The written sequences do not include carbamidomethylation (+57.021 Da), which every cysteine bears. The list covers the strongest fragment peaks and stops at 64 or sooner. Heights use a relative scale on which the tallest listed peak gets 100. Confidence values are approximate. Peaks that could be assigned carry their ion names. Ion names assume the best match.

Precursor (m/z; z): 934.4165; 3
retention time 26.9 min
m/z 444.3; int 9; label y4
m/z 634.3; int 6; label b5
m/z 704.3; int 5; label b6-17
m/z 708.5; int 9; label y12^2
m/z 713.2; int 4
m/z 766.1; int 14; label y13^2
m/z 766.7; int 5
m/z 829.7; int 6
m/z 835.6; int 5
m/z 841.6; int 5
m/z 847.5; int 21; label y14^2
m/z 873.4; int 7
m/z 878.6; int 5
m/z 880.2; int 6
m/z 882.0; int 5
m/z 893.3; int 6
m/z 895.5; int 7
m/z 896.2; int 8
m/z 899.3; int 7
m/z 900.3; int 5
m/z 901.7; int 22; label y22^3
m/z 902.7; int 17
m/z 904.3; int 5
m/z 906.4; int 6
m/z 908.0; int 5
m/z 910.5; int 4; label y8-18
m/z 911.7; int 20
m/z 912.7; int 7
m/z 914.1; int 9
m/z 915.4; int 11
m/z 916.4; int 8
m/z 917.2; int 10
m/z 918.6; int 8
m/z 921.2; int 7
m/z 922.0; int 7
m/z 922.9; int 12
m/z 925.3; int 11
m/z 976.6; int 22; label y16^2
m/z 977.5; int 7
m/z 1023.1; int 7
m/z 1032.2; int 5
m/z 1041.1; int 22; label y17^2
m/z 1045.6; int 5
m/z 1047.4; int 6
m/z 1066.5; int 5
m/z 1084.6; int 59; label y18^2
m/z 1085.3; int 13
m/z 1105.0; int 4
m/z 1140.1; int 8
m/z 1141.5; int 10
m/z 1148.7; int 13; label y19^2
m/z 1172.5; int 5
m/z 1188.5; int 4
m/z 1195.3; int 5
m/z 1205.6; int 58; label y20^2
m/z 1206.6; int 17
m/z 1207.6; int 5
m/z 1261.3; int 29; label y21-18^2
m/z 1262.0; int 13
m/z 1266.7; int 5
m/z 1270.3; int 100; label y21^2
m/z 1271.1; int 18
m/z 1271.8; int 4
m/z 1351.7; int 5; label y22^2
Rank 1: VYENQSEEEYDEDNEDQKLPSLK (prob. 0.99)
Modified residues: none | Chemical formula: C118H177N29O50 | Monoisotopic mass: 2800.2199 Da | Precursor error: +2.8 ppm | Matched intensity: 52% | Cleavages seen: 11 of 22 | Protein: DNA topoisomerase 3 (topB, A0AAC9QVK9) | Protein positions: 434-456 | Species: Eubacterium limosum | Measured neutral mass: 2800.228 Da | Residues whose order the peaks leave open: E12-L19, P20-K23

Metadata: Derived from Eubacterium limosum. Recorded for this sample: strain: ATCC 8486; genome: CP019962.1; material: cells; treatment: gamma-butyrobetaine as growth substrate; dose: 50 mM; medium: defined anaerobic low salt medium. The peptides come from proteins digested with trypsin. The peptides were measured on Orbitrap Fusion. Expect fragment mass errors of up to 0.5 m/z.